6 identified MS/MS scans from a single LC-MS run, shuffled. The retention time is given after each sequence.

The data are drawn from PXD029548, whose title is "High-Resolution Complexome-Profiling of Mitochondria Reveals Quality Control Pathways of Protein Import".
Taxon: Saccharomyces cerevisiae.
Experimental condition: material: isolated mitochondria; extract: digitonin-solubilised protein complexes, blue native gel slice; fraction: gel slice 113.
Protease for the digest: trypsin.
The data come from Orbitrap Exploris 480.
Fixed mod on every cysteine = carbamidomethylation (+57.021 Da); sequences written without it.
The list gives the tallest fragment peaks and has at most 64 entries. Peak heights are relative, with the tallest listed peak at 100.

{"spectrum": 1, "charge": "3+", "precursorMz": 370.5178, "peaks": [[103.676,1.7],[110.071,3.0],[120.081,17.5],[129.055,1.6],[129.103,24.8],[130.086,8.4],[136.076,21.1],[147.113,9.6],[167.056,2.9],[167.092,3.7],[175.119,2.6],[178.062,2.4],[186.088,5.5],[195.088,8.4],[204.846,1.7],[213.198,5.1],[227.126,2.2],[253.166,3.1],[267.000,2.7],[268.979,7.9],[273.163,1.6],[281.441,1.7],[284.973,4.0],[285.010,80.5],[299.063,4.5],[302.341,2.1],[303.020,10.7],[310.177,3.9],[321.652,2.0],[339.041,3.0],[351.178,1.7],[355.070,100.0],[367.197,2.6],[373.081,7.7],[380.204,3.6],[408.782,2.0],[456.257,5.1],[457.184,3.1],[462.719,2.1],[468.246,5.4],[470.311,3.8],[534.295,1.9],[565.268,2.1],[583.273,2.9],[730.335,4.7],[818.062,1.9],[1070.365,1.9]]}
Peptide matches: {"GKGHFDTGYK": "99%"}
Explained peaks: 110.071 Imm-H, 120.081 Imm-F, 129.103 y1-H2O, 130.086 y1-NH3, 136.076 Imm-Y, 147.113 y1, 310.177 y2, 321.652 b6²⁺, 367.197 y3, 380.204 b4, 457.184 int(GHFD), 462.719 y8²⁺, 468.246 y4, 565.268 y5-H2O, 583.273 y5, 730.335 y6
Eluted at 26.0 min

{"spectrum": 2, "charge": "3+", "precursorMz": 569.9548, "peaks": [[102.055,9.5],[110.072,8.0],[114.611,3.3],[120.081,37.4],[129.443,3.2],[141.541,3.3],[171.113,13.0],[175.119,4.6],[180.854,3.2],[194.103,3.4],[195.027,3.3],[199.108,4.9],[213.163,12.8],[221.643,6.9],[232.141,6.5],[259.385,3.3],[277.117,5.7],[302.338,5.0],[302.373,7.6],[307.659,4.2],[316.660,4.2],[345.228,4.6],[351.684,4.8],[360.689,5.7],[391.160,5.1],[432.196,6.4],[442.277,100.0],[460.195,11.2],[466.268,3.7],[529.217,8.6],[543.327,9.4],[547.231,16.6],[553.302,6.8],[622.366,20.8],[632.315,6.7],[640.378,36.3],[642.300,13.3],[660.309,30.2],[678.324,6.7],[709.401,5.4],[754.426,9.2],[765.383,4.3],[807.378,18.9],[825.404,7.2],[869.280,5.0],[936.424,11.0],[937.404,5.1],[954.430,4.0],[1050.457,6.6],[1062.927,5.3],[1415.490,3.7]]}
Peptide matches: {"EPNHSIFENPTPLGR": "99%"}
Explained peaks: 102.055 a1, 110.072 Imm-H, 120.081 Imm-F, 171.113 int(LG), 175.119 y1, 199.108 a2, 221.643 y4²⁺, 232.141 y2, 277.117 int(FE), 345.228 y3, 391.160 int(FEN), 442.277 y4, 460.195 b4-H2O, 466.268 int(PTPLG), 543.327 y5, 547.231 b5-H2O, 622.366 y6-H2O, 640.378 y6, 660.309 b6-H2O, 678.324 b6, 754.426 y7, 807.378 b7-H2O, 936.424 b8-H2O, 937.404 b8-NH3, 954.430 b8, 1050.457 b9-H2O
Eluted at 72.7 min

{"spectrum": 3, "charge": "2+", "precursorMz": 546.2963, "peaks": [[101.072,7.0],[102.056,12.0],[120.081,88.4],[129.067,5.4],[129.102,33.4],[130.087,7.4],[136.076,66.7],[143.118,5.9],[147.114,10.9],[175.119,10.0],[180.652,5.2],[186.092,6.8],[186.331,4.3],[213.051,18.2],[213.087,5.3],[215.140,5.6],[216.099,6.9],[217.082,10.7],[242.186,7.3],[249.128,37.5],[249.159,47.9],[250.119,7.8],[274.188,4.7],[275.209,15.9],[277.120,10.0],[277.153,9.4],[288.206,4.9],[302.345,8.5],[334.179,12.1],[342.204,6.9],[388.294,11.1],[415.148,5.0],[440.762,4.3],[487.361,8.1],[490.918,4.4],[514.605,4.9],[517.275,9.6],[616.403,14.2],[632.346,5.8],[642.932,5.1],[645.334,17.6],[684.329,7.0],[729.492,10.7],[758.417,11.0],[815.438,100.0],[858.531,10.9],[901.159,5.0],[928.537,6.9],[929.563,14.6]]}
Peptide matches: {"YLGLQENVR": "99%"}
Explained peaks: 101.072 Imm-Q, 102.056 Imm-E, 136.076 Imm-Y, 175.119 y1, 249.159 a2, 274.188 y2, 277.153 b2, 334.179 b3, 517.275 y4, 645.334 y5, 758.417 y6, 815.438 y7
Eluted at 61.5 min

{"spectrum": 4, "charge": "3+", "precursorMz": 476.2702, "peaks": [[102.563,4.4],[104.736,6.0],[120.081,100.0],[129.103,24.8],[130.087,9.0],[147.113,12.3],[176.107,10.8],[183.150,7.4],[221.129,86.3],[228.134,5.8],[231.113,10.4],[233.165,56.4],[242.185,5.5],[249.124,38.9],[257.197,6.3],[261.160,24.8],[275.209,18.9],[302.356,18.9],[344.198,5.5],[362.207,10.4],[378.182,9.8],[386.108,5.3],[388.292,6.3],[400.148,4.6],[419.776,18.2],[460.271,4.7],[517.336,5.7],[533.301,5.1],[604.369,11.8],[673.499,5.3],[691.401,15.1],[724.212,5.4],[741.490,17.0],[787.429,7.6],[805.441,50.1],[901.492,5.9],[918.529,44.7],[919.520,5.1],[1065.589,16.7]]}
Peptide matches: {"IFTFLNSSEIKK": "99%"}
Explained peaks: 120.081 Imm-F, 129.103 y1-H2O, 130.087 y1-NH3, 147.113 y1, 221.129 int(FT-CO), 228.134 int(LN), 231.113 int(FT-H2O), 233.165 a2, 242.185 int(IK), 249.124 int(FT), 257.197 y2-H2O, 261.160 b2, 275.209 y2, 344.198 b3-H2O, 362.207 b3, 388.292 y3, 517.336 y4, 533.301 y9²⁺, 604.369 y5, 691.401 y6, 787.429 y7-H2O, 805.441 y7, 901.492 y8-NH3, 918.529 y8, 1065.589 y9
Eluted at 80.4 min

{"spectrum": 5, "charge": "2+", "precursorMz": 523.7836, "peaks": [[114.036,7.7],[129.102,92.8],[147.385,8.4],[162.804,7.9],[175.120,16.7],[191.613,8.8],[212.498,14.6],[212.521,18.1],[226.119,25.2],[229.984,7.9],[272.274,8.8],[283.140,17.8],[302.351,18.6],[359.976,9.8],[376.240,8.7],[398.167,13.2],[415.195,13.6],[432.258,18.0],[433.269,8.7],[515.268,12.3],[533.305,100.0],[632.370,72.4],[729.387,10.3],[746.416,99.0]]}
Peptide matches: {"GDKNVTGTVR": "99%"}
Explained peaks: 175.120 y1, 283.140 b3-H2O, 398.167 b4-NH3, 415.195 b4, 432.258 y4, 515.268 precursor-NH3²⁺, 533.305 y5, 632.370 y6, 729.387 y7-NH3, 746.416 y7
Eluted at 20.0 min

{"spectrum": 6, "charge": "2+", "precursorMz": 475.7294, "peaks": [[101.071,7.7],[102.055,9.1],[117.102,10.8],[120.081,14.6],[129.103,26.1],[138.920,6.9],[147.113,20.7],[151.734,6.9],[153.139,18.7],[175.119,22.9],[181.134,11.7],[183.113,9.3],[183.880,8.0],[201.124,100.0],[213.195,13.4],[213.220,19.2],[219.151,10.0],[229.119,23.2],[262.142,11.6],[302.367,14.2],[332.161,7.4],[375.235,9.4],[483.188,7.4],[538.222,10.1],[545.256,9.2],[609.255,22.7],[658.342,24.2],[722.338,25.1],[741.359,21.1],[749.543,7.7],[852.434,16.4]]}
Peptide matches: {"DLLAM(+15.99)EDK": "99%"}
Explained peaks: 102.055 Imm-E, 129.103 y1-H2O, 147.113 y1, 201.124 a2, 229.119 b2, 262.142 y2, 538.222 y4, 545.256 y5-CH4SO, 609.255 y5, 658.342 y6-CH4SO, 722.338 y6
Eluted at 48.5 min